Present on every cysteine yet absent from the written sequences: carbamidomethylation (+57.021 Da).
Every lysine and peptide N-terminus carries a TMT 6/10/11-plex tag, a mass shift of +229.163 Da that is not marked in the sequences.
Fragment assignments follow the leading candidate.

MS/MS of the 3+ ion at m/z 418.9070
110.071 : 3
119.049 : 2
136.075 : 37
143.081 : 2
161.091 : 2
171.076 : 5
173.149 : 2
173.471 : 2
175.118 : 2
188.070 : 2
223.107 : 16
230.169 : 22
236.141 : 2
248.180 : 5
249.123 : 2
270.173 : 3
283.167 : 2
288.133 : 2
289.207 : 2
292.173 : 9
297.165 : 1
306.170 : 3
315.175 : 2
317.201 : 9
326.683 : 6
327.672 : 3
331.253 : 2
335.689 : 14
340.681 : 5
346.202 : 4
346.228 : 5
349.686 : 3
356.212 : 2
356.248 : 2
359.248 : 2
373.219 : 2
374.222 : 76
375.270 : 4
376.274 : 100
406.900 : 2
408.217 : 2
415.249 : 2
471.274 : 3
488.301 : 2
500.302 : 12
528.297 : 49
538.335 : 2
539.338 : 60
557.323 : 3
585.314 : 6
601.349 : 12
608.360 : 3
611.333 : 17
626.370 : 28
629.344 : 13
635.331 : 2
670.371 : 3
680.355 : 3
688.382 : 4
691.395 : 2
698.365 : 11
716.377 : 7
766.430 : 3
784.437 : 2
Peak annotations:
376.274	y1
374.222	b2
539.338	y2
528.297	b4
136.075	immonium Y
626.370	y3
230.169	whole tag
611.333	b5-H2O
629.344	b5
601.349	a5
500.302	a4
698.365	b6-H2O
317.201	b1
716.377	b6
346.228	a2
688.382	a6
766.430	y5-H2O
471.274	b3
270.173	y2^2+
608.360	y3-H2O
356.212	b2-H2O
289.207	a1
359.248	y1-NH3
784.437	y5
Peptide call: SGPGTSYK (secure)
Chemical formula: C50[13C]8H93N11[15N]2O17; Monoisotopic mass: 1253.7021 Da; Precursor error: -2.4 ppm; Backbone bonds with an ion: 7 of 7; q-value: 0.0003; Source protein: SH3b domain-containing protein (CTHT_0064900, G0SG36); Protein positions: 31-38; Species: Chaetomium thermophilum; Measured neutral mass: 1253.699 Da

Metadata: organism=Thermochaetoides thermophila. The sample: strain: CGMCC 3.17990; material: mycelium; medium: CCM medium; time: 3 days growth; temperature: 30, 50 and 55 °C mixed in one TMT set; fraction: 11. Proteins were proteolysed with trypsin. Spectra from Q Exactive Plus, fragmentation method HCD.